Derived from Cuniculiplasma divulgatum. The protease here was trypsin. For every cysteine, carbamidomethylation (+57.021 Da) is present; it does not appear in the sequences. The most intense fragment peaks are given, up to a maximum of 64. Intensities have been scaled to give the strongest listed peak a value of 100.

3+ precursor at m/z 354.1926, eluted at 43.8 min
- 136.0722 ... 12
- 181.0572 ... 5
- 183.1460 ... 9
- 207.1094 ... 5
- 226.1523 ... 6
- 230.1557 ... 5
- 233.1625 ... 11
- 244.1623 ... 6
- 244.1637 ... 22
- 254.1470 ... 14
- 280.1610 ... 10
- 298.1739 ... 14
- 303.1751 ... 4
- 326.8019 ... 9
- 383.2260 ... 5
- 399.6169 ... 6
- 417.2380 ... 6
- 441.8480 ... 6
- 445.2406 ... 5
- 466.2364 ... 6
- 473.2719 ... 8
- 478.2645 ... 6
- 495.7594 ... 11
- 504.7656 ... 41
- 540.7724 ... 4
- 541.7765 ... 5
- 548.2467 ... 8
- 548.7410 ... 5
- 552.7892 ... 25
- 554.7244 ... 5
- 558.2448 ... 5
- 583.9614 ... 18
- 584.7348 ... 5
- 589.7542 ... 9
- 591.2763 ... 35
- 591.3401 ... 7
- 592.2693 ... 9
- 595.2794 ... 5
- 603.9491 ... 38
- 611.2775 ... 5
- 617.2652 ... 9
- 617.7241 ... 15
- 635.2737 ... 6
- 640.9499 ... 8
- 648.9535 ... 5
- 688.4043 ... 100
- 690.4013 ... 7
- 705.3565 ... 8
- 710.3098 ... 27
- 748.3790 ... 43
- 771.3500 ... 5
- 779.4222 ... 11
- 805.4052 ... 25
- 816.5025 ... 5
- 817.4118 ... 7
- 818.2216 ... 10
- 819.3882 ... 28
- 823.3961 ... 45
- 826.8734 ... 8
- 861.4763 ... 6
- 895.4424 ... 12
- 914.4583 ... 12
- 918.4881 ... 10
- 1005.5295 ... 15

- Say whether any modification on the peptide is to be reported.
  No, nothing to report.

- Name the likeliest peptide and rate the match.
  DEKPISFPK, 0.99

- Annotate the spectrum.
  226.1523 y2-18; 244.1637 y2; 473.2719 y8^2+; 478.2645 y4; 591.3401 y5; 688.4043 y6; 816.5025 y7; 817.4118 b7; 914.4583 b8